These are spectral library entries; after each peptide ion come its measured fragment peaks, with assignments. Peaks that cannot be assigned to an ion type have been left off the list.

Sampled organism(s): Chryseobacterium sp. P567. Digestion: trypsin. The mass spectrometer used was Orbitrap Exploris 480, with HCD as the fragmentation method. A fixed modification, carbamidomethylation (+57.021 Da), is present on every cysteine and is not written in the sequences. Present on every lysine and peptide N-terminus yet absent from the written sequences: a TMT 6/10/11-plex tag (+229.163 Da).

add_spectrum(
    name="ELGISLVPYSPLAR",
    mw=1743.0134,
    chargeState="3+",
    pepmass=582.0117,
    MZ=[842.517, 824.507, 803.439, 729.434, 711.423, 706.387, 642.403, 543.324, 529.318, 472.296, 439.267, 402.224, 359.213, 261.123, 233.128, 230.170, 175.119, 136.076],
    intensity=[26, 16, 100, 63, 47, 20, 29, 25, 30, 8, 9, 10, 14, 8, 18, 15, 15, 15],
    ann=["b6", "b6-H2O", "y7", "b5", "b5-H2O", "y6", "b4", "y5", "b3", "b2", "y4-NH3", "y7(2+)", "b1", "PY internal", "PY-CO internal", "intact tag", "y1", "imm Y"]
)
ID confidence: 0.99

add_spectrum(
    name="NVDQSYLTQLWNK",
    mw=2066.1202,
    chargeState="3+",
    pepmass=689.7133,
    MZ=[1278.653, 1150.593, 1132.580, 1049.545, 1018.587, 936.461, 918.448, 917.539, 908.466, 900.514, 789.482, 773.398, 755.388, 745.404, 686.367, 676.398, 659.372, 558.308, 490.318, 473.291, 443.282, 376.276, 344.213, 343.197, 330.189, 230.170, 230.113, 215.139, 197.128, 159.092, 136.076],
    intensity=[6, 9, 11, 22, 11, 66, 10, 9, 14, 7, 32, 67, 43, 6, 26, 100, 9, 27, 74, 7, 9, 33, 5, 5, 6, 28, 18, 5, 10, 20, 90],
    ann=["b9", "b8", "b8-H2O", "b7", "y6", "b6", "b6-H2O", "y5", "a6", "y5-NH3", "y4", "b5", "b5-H2O", "a5", "b4", "y3", "y3-NH3", "b3", "y2", "y2-NH3", "b2", "y1", "b1", "LTQ internal", "y3-NH3(2+)", "intact tag", "TQ internal", "LT internal", "LT-H2O internal", "imm W", "imm Y"]
)
ID confidence: 0.99

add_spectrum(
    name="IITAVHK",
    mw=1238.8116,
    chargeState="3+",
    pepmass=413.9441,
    MZ=[784.486, 727.490, 699.496, 683.438, 628.422, 612.402, 610.412, 600.428, 557.385, 539.375, 513.333, 495.322, 456.338, 428.344, 392.747, 376.276, 343.254, 315.259, 306.705, 257.171, 237.134, 230.170, 110.071],
    intensity=[3, 26, 6, 5, 77, 9, 20, 11, 57, 25, 74, 3, 27, 3, 3, 87, 26, 9, 6, 100, 2, 37, 89],
    ann=["y5", "b5", "a5", "y4", "b4", "y3", "b4-H2O", "a4", "b3", "b3-H2O", "y2", "y2-H2O", "b2", "a2", "y5(2+)", "y1", "b1", "a1", "y3(2+)", "y2(2+)", "VH internal", "intact tag", "imm H"]
)
ID confidence: 0.99

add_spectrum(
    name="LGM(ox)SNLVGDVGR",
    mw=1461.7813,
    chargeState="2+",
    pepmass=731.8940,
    MZ=[1132.584, 1068.587, 1056.541, 916.483, 896.538, 861.468, 829.452, 797.470, 699.898, 684.387, 400.276, 343.254, 331.209, 315.259, 230.170, 215.114, 175.119, 158.092],
    intensity=[2, 13, 8, 3, 3, 2, 4, 4, 100, 4, 2, 5, 24, 5, 14, 2, 5, 2],
    ann=["b9", "b9-CH4SO", "y11-CH4SO", "y9", "b7-CH4SO", "b6", "y8", "b6-CH4SO", "parent-CH4SO(2+)", "b5-CH4SO", "b2", "b1", "y3", "a1", "intact tag", "y2-NH3", "y1", "y1-NH3"]
)
ID confidence: 0.99

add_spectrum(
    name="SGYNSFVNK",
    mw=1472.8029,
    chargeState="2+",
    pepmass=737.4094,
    MZ=[1157.616, 1100.602, 1098.540, 984.498, 956.503, 937.530, 885.429, 857.434, 823.486, 728.896, 728.404, 651.330, 623.336, 589.387, 537.287, 509.293, 490.319, 473.293, 376.276, 374.224, 317.202, 289.207, 230.170, 120.081],
    intensity=[15, 6, 15, 28, 7, 16, 35, 17, 17, 34, 17, 20, 5, 23, 16, 14, 38, 4, 26, 13, 16, 8, 100, 4],
    ann=["y8", "y7", "b8", "b7", "a7", "y6", "b6", "a6", "y5", "parent-NH3(2+)", "parent-H2O(2+)", "b4", "a4", "y3", "b3", "a3", "y2", "y2-NH3", "y1", "b2", "b1", "a1", "intact tag", "imm F"]
)
ID confidence: 0.99